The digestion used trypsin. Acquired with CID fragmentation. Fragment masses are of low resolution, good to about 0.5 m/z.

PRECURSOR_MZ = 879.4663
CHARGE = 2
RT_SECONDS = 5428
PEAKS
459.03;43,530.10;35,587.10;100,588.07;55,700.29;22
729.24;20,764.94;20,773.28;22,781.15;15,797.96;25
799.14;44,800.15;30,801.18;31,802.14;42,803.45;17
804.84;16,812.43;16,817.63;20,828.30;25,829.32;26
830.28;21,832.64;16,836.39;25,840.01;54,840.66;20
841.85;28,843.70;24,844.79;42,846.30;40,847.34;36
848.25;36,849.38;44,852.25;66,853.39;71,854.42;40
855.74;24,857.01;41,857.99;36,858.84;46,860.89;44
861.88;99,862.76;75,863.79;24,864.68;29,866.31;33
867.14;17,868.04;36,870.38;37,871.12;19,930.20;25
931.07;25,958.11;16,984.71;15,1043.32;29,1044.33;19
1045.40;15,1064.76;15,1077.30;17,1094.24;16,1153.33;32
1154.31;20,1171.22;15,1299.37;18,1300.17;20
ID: VDVQC(+57.02)ILETLGAGLGGR [99%]
Elemental formula: C74H128N22O25S
Error: +2.2 ppm
Cleavages seen: 7 of 16
Neutral mass: 1756.918 Da
Order taken from the database: V1-I6, G13-R17
Fragment matches: 459.03 y_5; 530.10 y_6; 587.10 y_7; 700.29 y_8; 801.18 y_9; 828.30 b_7; 870.38 p-H2O 2+; 930.20 y_10; 1043.32 y_11; 1044.33 y_11 isotope; 1299.37 b_12